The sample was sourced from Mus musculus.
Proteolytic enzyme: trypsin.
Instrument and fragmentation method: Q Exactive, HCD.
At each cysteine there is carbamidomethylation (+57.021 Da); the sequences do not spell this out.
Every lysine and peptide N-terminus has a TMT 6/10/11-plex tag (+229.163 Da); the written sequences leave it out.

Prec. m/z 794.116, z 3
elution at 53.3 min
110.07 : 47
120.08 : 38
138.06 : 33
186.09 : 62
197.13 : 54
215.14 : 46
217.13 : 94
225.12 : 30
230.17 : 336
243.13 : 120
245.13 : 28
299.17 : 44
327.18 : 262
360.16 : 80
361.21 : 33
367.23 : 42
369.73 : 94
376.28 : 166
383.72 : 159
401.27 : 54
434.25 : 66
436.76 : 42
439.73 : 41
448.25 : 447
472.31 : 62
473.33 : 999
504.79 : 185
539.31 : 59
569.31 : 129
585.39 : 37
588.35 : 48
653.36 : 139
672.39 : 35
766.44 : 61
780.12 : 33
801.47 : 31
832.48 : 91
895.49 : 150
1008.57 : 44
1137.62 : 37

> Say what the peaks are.
376.28 y1 +K; 473.33 y2 +P; 588.35 y3 +D; 832.48 y5 +PF; 367.23 b1 +H; 539.31 b3 +TA; 653.36 b4 +N; 327.18 b4++; 766.44 b5 +L; 383.72 b5++; 895.49 b6 +E; 448.25 b6++; 1008.57 b7 +L; 504.79 b7++; 1137.62 b8 +E; 569.31 b8++; 439.73 b6-NH3++; 186.09 internal-AN; 215.14 internal-LE-CO; 217.13 internal-PF-CO; 225.12 internal-LE-H2O; 243.13 internal-LE; 245.13 internal-PF; 299.17 internal-ANL; 360.16 internal-PFD; 110.07 immonium H; 120.08 immonium F; 230.17 cleaved tag

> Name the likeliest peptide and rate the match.
HTANLELELGQLPFDPK, probability 99%

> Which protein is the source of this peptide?
Isoform 2 of Cell cycle progression protein 1 (Ccpg1, Q640L3-2), residues 786 to 802.

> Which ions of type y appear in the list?
y1, y2, y3 and y5.

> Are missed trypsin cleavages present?
No, none.

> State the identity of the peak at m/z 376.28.
At m/z 376.28: y1, corresponding to the last residue (K), charge 1+.